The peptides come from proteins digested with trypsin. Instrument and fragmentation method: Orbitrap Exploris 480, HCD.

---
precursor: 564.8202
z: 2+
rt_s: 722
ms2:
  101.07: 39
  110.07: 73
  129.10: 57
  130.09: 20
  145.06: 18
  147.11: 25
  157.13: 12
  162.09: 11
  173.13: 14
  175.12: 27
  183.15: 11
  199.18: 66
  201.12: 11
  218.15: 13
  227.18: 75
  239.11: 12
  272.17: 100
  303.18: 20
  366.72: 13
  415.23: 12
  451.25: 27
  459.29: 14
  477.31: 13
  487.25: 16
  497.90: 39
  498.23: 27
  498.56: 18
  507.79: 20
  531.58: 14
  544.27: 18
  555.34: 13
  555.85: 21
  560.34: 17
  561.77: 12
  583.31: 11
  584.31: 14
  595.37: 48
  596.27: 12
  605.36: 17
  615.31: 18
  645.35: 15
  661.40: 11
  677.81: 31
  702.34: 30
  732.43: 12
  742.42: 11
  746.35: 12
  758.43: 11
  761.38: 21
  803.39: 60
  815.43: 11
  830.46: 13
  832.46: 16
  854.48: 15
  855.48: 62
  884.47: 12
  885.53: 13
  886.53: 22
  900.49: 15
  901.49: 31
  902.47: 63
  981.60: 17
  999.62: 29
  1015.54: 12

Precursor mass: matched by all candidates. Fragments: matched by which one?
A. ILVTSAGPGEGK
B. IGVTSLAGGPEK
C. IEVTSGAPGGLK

A, sequence ILVTSAGPGEGK.

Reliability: very high, 99%
Identified fragments: 147.11 [y1], 487.25 [y5], 544.27 [y6], 615.31 [y7], 702.34 [y8], 803.39 [y9], 902.47 [y10], 1015.54 [y11], 227.18 [b2], 129.10 [y1-H2O], 130.09 [y1-NH3], 199.18 [a2]